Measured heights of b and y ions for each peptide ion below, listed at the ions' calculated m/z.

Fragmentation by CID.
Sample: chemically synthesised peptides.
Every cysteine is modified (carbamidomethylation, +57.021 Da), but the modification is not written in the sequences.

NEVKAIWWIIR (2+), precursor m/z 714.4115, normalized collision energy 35
mz:244.09 | h:14 | assignment:b2
mz:288.20 | h:4 | assignment:y2
mz:328.19 | h:1 | assignment:b6^2
mz:343.16 | h:31 | assignment:b3
mz:387.23 | h:1 | assignment:y5^2
mz:401.29 | h:8 | assignment:y3
mz:421.23 | h:1 | assignment:b7^2
mz:471.26 | h:4 | assignment:b4
mz:514.27 | h:1 | assignment:b8^2
mz:542.29 | h:17 | assignment:b5
mz:543.33 | h:19 | assignment:y8^2
mz:570.81 | h:3 | assignment:b9^2
mz:587.37 | h:27 | assignment:y4
mz:592.87 | h:71 | assignment:y9^2
mz:627.36 | h:4 | assignment:b10^2
mz:655.38 | h:17 | assignment:b6
mz:657.39 | h:9 | assignment:y10^2
mz:773.45 | h:66 | assignment:y5
mz:841.46 | h:7 | assignment:b7
mz:886.53 | h:55 | assignment:y6
mz:957.57 | h:100 | assignment:y7
mz:1027.54 | h:5 | assignment:b8
mz:1085.66 | h:51 | assignment:y8
mz:1140.62 | h:5 | assignment:b9
mz:1184.73 | h:15 | assignment:y9
mz:1253.70 | h:6 | assignment:b10

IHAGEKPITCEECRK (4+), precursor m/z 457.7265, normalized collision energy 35
mz:147.11 | h:1 | assignment:y1
mz:152.11 | h:1 | assignment:y2^2
mz:155.09 | h:1 | assignment:y3^3
mz:190.11 | h:1 | assignment:b4^2
mz:198.10 | h:1 | assignment:y4^3
mz:232.13 | h:5 | assignment:y3^2
mz:241.11 | h:1 | assignment:y5^3
mz:245.14 | h:1 | assignment:b7^3
mz:251.15 | h:27 | assignment:b2
mz:254.63 | h:1 | assignment:b5^2
mz:294.46 | h:1 | assignment:y6^3
mz:296.65 | h:5 | assignment:y4^2
mz:303.21 | h:1 | assignment:y2
mz:316.52 | h:1 | assignment:b9^3
mz:318.68 | h:1 | assignment:b6^2
mz:322.19 | h:7 | assignment:b3
mz:328.14 | h:1 | assignment:y7^3
mz:361.17 | h:1 | assignment:y5^2
mz:365.84 | h:1 | assignment:y8^3
mz:367.20 | h:1 | assignment:b7^2
mz:369.86 | h:1 | assignment:b10^3
mz:379.21 | h:2 | assignment:b4
mz:398.19 | h:55 | assignment:y9^3
mz:423.75 | h:1 | assignment:b8^2
mz:440.88 | h:3 | assignment:y10^3
mz:441.18 | h:4 | assignment:y6^2
mz:463.24 | h:1 | assignment:y3
mz:474.27 | h:1 | assignment:b9^2
mz:508.25 | h:12 | assignment:b5
mz:509.23 | h:3 | assignment:b13^3
mz:526.59 | h:100 | assignment:y13^3
mz:548.25 | h:8 | assignment:y8^2
mz:554.28 | h:1 | assignment:b10^2
mz:561.26 | h:2 | assignment:b14^3
mz:592.29 | h:2 | assignment:y4
mz:596.78 | h:56 | assignment:y9^2
mz:618.81 | h:4 | assignment:b11^2
mz:636.35 | h:9 | assignment:b6
mz:660.82 | h:2 | assignment:y10^2
mz:683.33 | h:2 | assignment:b12^2
mz:721.33 | h:1 | assignment:y5
mz:725.34 | h:2 | assignment:y11^2
mz:733.40 | h:1 | assignment:b7
mz:753.86 | h:1 | assignment:y12^2
mz:841.39 | h:1 | assignment:b14^2
mz:846.48 | h:1 | assignment:b8
mz:881.36 | h:1 | assignment:y6
mz:982.41 | h:1 | assignment:y7

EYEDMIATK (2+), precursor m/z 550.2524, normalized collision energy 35
mz:248.16 | h:21 | assignment:y2
mz:282.16 | h:1 | assignment:y5^2
mz:293.11 | h:5 | assignment:b2
mz:319.20 | h:100 | assignment:y3
mz:404.20 | h:27 | assignment:y7^2
mz:422.16 | h:16 | assignment:b3
mz:432.28 | h:50 | assignment:y4
mz:485.73 | h:4 | assignment:y8^2
mz:537.18 | h:5 | assignment:b4
mz:563.32 | h:20 | assignment:y5
mz:668.22 | h:3 | assignment:b5
mz:678.35 | h:37 | assignment:y6
mz:781.31 | h:2 | assignment:b6
mz:807.39 | h:16 | assignment:y7
mz:852.34 | h:1 | assignment:b7
mz:953.39 | h:2 | assignment:b8
mz:970.46 | h:9 | assignment:y8

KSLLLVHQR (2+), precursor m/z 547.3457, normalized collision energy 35
mz:175.12 | h:11 | assignment:y1
mz:216.13 | h:3 | assignment:b2
mz:221.65 | h:1 | assignment:b4^2
mz:270.16 | h:1 | assignment:y4^2
mz:278.20 | h:1 | assignment:b5^2
mz:303.18 | h:28 | assignment:y2
mz:326.70 | h:3 | assignment:y5^2
mz:329.22 | h:6 | assignment:b3
mz:383.24 | h:8 | assignment:y6^2
mz:396.26 | h:1 | assignment:b7^2
mz:440.24 | h:79 | assignment:y3
mz:442.30 | h:14 | assignment:b4
mz:460.29 | h:3 | assignment:b8^2
mz:483.30 | h:59 | assignment:y8^2
mz:539.30 | h:100 | assignment:y4
mz:555.39 | h:9 | assignment:b5
mz:652.39 | h:81 | assignment:y5
mz:654.45 | h:24 | assignment:b6
mz:765.47 | h:40 | assignment:y6
mz:791.51 | h:22 | assignment:b7
mz:878.56 | h:30 | assignment:y7
mz:919.57 | h:14 | assignment:b8
mz:965.59 | h:48 | assignment:y8

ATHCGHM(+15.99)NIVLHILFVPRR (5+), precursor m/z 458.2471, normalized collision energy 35
mz:143.43 | h:2 | assignment:y3^3
mz:166.11 | h:1 | assignment:y2^2
mz:173.09 | h:7 | assignment:b2
mz:175.12 | h:8 | assignment:y1
mz:176.45 | h:2 | assignment:y4^3
mz:214.64 | h:5 | assignment:y3^2
mz:222.09 | h:1 | assignment:b6^3
mz:225.47 | h:2 | assignment:y5^3
mz:263.17 | h:4 | assignment:y6^3
mz:264.11 | h:2 | assignment:b5^2
mz:264.17 | h:2 | assignment:y4^2
mz:271.10 | h:2 | assignment:b7^3
mz:300.86 | h:10 | assignment:y7^3
mz:309.12 | h:2 | assignment:b8^3
mz:310.15 | h:11 | assignment:b3
mz:331.22 | h:13 | assignment:y2
mz:332.63 | h:15 | assignment:b6^2
mz:337.71 | h:12 | assignment:y5^2
mz:346.55 | h:30 | assignment:y8^3
mz:346.81 | h:30 | assignment:b9^3
mz:379.84 | h:3 | assignment:b10^3
mz:384.25 | h:16 | assignment:y9^3
mz:394.25 | h:61 | assignment:y6^2
mz:406.15 | h:10 | assignment:b7^2
mz:417.27 | h:8 | assignment:y10^3
mz:417.53 | h:8 | assignment:b11^3
mz:428.27 | h:12 | assignment:y3
mz:450.79 | h:100 | assignment:y7^2
mz:463.17 | h:6 | assignment:b8^2
mz:463.22 | h:6 | assignment:b12^3
mz:470.18 | h:6 | assignment:b4
mz:492.98 | h:9 | assignment:y12^3
mz:500.91 | h:8 | assignment:b13^3
mz:519.32 | h:65 | assignment:y8^2
mz:519.72 | h:65 | assignment:b9^2
mz:527.20 | h:5 | assignment:b5
mz:527.34 | h:5 | assignment:y4
mz:538.61 | h:14 | assignment:b14^3
mz:541.99 | h:28 | assignment:y13^3
mz:569.25 | h:25 | assignment:b10^2
mz:575.86 | h:20 | assignment:y9^2
mz:587.63 | h:13 | assignment:b15^3
mz:587.67 | h:13 | assignment:y14^3
mz:620.65 | h:1 | assignment:b16^3
mz:625.40 | h:45 | assignment:y10^2
mz:625.79 | h:45 | assignment:b11^2
mz:653.00 | h:2 | assignment:b17^3
mz:660.03 | h:3 | assignment:y16^3
mz:664.26 | h:3 | assignment:b6
mz:674.41 | h:4 | assignment:y5
mz:681.94 | h:8 | assignment:y11^2
mz:694.32 | h:8 | assignment:b12^2
mz:705.04 | h:5 | assignment:b18^3
mz:738.96 | h:5 | assignment:y12^2
mz:739.39 | h:5 | assignment:y18^3
mz:750.86 | h:1 | assignment:b13^2
mz:787.49 | h:2 | assignment:y6
mz:807.41 | h:1 | assignment:b14^2
mz:812.48 | h:1 | assignment:y13^2
mz:880.94 | h:1 | assignment:b15^2
mz:881.01 | h:1 | assignment:y14^2
mz:900.58 | h:1 | assignment:y7
mz:1038.42 | h:1 | assignment:b9
mz:1137.49 | h:1 | assignment:b10
mz:1250.58 | h:1 | assignment:b11

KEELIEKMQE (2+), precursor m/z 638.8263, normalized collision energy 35
mz:258.14 | h:37 | assignment:b2
mz:276.12 | h:12 | assignment:y2
mz:307.18 | h:1 | assignment:b5^2
mz:387.19 | h:13 | assignment:b3
mz:389.19 | h:7 | assignment:y6^2
mz:407.16 | h:14 | assignment:y3
mz:445.74 | h:1 | assignment:y7^2
mz:500.27 | h:33 | assignment:b4
mz:501.27 | h:10 | assignment:b8^2
mz:510.26 | h:15 | assignment:y8^2
mz:535.25 | h:53 | assignment:y4
mz:565.30 | h:100 | assignment:b9^2
mz:574.78 | h:32 | assignment:y9^2
mz:613.36 | h:73 | assignment:b5
mz:664.30 | h:79 | assignment:y5
mz:742.40 | h:54 | assignment:b6
mz:777.38 | h:55 | assignment:y6
mz:870.49 | h:39 | assignment:b7
mz:890.47 | h:40 | assignment:y7
mz:1001.53 | h:58 | assignment:b8
mz:1019.51 | h:51 | assignment:y8
mz:1129.59 | h:7 | assignment:b9
mz:1148.55 | h:58 | assignment:y9

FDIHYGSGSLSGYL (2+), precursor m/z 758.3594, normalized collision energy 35
mz:263.10 | h:2 | assignment:b2
mz:295.17 | h:9 | assignment:y2
mz:352.19 | h:5 | assignment:y3
mz:376.19 | h:2 | assignment:b3
mz:439.20 | h:8 | assignment:b8^2
mz:439.22 | h:8 | assignment:y4
mz:513.25 | h:6 | assignment:b4
mz:539.25 | h:1 | assignment:b10^2
mz:552.30 | h:6 | assignment:y5
mz:582.77 | h:3 | assignment:b11^2
mz:611.28 | h:10 | assignment:b12^2
mz:627.31 | h:20 | assignment:y12^2
mz:639.33 | h:2 | assignment:y6
mz:676.31 | h:9 | assignment:b5
mz:692.81 | h:100 | assignment:b13^2
mz:696.36 | h:3 | assignment:y7
mz:733.33 | h:6 | assignment:b6
mz:783.39 | h:2 | assignment:y8
mz:820.36 | h:7 | assignment:b7
mz:840.41 | h:5 | assignment:y9
mz:877.38 | h:4 | assignment:b8
mz:964.42 | h:8 | assignment:b9
mz:1003.47 | h:8 | assignment:y10
mz:1077.50 | h:25 | assignment:b10
mz:1140.53 | h:5 | assignment:y11
mz:1164.53 | h:26 | assignment:b11
mz:1221.55 | h:25 | assignment:b12
mz:1253.62 | h:6 | assignment:y12
mz:1368.64 | h:1 | assignment:y13
mz:1384.62 | h:4 | assignment:b13

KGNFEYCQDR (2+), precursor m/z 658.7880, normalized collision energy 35
mz:186.12 | h:1 | assignment:b2
mz:288.64 | h:1 | assignment:b5^2
mz:290.15 | h:4 | assignment:y2
mz:300.17 | h:3 | assignment:b3
mz:370.17 | h:1 | assignment:b6^2
mz:371.15 | h:1 | assignment:y5^2
mz:418.20 | h:9 | assignment:y3
mz:447.24 | h:5 | assignment:b4
mz:450.19 | h:1 | assignment:b7^2
mz:509.21 | h:1 | assignment:y7^2
mz:514.22 | h:2 | assignment:b8^2
mz:566.23 | h:1 | assignment:y8^2
mz:571.73 | h:1 | assignment:b9^2
mz:576.28 | h:19 | assignment:b5
mz:578.24 | h:38 | assignment:y4
mz:594.74 | h:3 | assignment:y9^2
mz:739.34 | h:11 | assignment:b6
mz:741.30 | h:87 | assignment:y5
mz:870.34 | h:63 | assignment:y6
mz:899.37 | h:5 | assignment:b7
mz:1017.41 | h:32 | assignment:y7
mz:1027.43 | h:6 | assignment:b8
mz:1131.45 | h:27 | assignment:y8
mz:1142.46 | h:54 | assignment:b9
mz:1188.47 | h:100 | assignment:y9

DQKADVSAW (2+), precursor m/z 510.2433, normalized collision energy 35
mz:205.10 | h:67 | assignment:y1
mz:222.12 | h:1 | assignment:b4^2
mz:244.09 | h:9 | assignment:b2
mz:276.13 | h:21 | assignment:y2
mz:279.63 | h:1 | assignment:b5^2
mz:329.16 | h:1 | assignment:b6^2
mz:363.17 | h:30 | assignment:y3
mz:372.19 | h:4 | assignment:b3
mz:408.20 | h:5 | assignment:b8^2
mz:443.22 | h:7 | assignment:b4
mz:452.73 | h:2 | assignment:y8^2
mz:462.23 | h:11 | assignment:y4
mz:558.25 | h:12 | assignment:b5
mz:577.26 | h:5 | assignment:y5
mz:648.30 | h:7 | assignment:y6
mz:657.32 | h:48 | assignment:b6
mz:744.35 | h:23 | assignment:b7
mz:776.39 | h:21 | assignment:y7
mz:815.39 | h:100 | assignment:b8
mz:904.45 | h:1 | assignment:y8

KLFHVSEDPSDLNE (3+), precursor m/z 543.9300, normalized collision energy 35
mz:195.13 | h:1 | assignment:b3^2
mz:242.19 | h:1 | assignment:b2
mz:262.10 | h:7 | assignment:y2
mz:313.19 | h:1 | assignment:b5^2
mz:356.71 | h:1 | assignment:b6^2
mz:375.19 | h:2 | assignment:y3
mz:389.25 | h:1 | assignment:b3
mz:421.23 | h:1 | assignment:b7^2
mz:478.75 | h:10 | assignment:b8^2
mz:490.21 | h:1 | assignment:y4
mz:526.31 | h:6 | assignment:b4
mz:527.27 | h:2 | assignment:b9^2
mz:570.79 | h:10 | assignment:b10^2
mz:577.25 | h:1 | assignment:y5
mz:621.27 | h:1 | assignment:y11^2
mz:625.38 | h:1 | assignment:b5
mz:628.30 | h:40 | assignment:b11^2
mz:674.30 | h:1 | assignment:y6
mz:684.84 | h:46 | assignment:b12^2
mz:694.80 | h:1 | assignment:y12^2
mz:712.41 | h:1 | assignment:b6
mz:741.86 | h:100 | assignment:b13^2
mz:751.34 | h:2 | assignment:y13^2
mz:789.33 | h:1 | assignment:y7
mz:841.46 | h:1 | assignment:b7
mz:918.37 | h:1 | assignment:y8
mz:956.48 | h:1 | assignment:b8
mz:1005.40 | h:1 | assignment:y9
mz:1104.47 | h:1 | assignment:y10
mz:1140.57 | h:1 | assignment:b10
mz:1241.53 | h:1 | assignment:y11
mz:1255.60 | h:1 | assignment:b11

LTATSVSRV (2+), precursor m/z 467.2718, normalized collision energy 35
mz:215.14 | h:35 | assignment:b2
mz:274.16 | h:10 | assignment:y5^2
mz:274.19 | h:10 | assignment:y2
mz:286.18 | h:2 | assignment:b3
mz:360.21 | h:6 | assignment:y7^2
mz:361.22 | h:35 | assignment:y3
mz:387.22 | h:21 | assignment:b4
mz:408.73 | h:70 | assignment:b8^2
mz:410.73 | h:3 | assignment:y8^2
mz:460.29 | h:34 | assignment:y4
mz:474.26 | h:2 | assignment:b5
mz:547.32 | h:46 | assignment:y5
mz:573.32 | h:8 | assignment:b6
mz:648.37 | h:39 | assignment:y6
mz:660.36 | h:3 | assignment:b7
mz:719.40 | h:100 | assignment:y7
mz:816.46 | h:11 | assignment:b8
mz:820.45 | h:7 | assignment:y8